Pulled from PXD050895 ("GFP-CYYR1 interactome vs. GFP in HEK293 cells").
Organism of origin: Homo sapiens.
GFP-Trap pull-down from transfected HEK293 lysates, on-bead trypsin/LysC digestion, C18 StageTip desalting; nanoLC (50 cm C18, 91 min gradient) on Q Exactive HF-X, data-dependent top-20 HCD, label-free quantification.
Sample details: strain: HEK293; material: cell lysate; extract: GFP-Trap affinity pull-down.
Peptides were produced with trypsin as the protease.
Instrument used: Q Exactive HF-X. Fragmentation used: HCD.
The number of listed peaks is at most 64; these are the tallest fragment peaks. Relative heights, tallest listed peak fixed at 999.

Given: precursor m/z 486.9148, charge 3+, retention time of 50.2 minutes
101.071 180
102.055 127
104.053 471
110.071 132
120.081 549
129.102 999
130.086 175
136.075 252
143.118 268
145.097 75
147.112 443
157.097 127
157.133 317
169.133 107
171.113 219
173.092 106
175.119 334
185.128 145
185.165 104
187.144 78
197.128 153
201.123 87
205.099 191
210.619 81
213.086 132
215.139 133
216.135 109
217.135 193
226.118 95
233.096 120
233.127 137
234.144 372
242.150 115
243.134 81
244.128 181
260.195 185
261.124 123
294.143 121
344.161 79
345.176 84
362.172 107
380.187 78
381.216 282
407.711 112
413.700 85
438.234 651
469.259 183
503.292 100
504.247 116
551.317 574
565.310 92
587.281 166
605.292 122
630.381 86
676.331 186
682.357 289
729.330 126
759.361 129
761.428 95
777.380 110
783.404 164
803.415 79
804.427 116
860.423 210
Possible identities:
* KDPYTATMIGFSK: high
Formula: C66H103N15O20S; Monoisotopic mass: 1457.7225 Da; Share of listed intensity explained: 67%; Bonds covered: 10 of 12; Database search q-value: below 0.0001; Species: Homo sapiens; Measured neutral mass: 1457.723 Da; Residues whose order the peaks leave open: K1-D2, P3-Y4
Labelled peaks:
104.053: M immonium
120.081: F immonium
129.102: y1-H2O
130.086: y1-NH3
136.075: Y immonium
143.118: internal IG-CO
145.097: internal TA-CO
147.112: y1
171.113: internal IG
173.092: internal TA
205.099: internal TM-CO
213.086: internal DP
216.135: a2
226.118: b2-H2O
233.096: internal TM
233.127: internal PY-CO
234.144: y2
244.128: b2
261.124: internal PY
294.143: b5-H2O(2+)
344.161: internal PYT-H2O
362.172: internal PYT
380.187: b7-H2O(2+)
381.216: y3
438.234: y4
504.247: b4
551.317: y5
587.281: b5-H2O
605.292: b5
676.331: b6
682.357: y6
759.361: b7-H2O
777.380: b7
783.404: y7